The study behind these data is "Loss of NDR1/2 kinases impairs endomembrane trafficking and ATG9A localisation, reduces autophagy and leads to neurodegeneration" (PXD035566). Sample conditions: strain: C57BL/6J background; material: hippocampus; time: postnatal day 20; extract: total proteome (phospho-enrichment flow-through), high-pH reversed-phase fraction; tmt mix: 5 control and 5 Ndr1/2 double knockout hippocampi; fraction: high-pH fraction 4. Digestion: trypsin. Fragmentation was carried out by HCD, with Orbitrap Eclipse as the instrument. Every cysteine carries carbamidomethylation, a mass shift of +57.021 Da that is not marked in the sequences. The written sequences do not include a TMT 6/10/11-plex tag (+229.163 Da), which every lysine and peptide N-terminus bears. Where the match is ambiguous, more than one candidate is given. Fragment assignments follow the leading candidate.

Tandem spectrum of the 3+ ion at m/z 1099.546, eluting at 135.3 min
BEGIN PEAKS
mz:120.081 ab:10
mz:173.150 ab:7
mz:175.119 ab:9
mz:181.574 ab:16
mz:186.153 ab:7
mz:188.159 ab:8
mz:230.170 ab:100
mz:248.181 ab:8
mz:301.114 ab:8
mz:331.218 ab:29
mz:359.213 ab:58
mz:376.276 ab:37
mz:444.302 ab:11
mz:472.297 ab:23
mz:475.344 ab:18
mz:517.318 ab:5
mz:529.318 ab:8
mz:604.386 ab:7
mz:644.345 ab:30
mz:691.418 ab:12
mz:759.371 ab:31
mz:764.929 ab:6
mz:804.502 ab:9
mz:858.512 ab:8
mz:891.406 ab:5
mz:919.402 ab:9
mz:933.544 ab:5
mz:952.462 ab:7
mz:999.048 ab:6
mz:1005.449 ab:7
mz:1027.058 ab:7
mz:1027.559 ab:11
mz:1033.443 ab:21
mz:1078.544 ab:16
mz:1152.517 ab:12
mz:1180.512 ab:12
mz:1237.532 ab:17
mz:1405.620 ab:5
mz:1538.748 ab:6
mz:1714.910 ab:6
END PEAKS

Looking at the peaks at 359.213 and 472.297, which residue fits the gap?
The peaks are 113.084 apart, matching leucine or isoleucine (L/I) with residue mass 113.084.

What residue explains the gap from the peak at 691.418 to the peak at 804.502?
With a residue mass of 113.084, leucine or isoleucine (L/I) matches the gap of 113.084.

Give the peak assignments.
120.08 (imm F), 230.17 (intact tag), 331.22 (a(1)), 359.21 (b(1)), 376.28 (y(1)), 444.30 (a(2)), 472.30 (b(2)), 475.34 (y(2)), 529.32 (b(3)), 604.39 (y(3)), 644.35 (b(4)), 691.42 (y(4)), 759.37 (b(5)), 804.50 (y(5)), 891.41 (a(6)), 919.40 (b(6)), 933.54 (y(6)), 1005.45 (a(7)), 1033.44 (b(7)), 1152.52 (a(8)), 1180.51 (b(8)), 1237.53 (b(9)), 1405.62 (b(11)), 1714.91 (y(14)-CH4SO)

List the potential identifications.
- ELGDDCNFGPALGEVGEAM[Oxidation]RELSEVK 99%

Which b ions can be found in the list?
b1, b2, b3, b4, b5, b6, b7, b8, b9 and b11.

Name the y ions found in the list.
y1, y2, y3, y4, y5 and y6.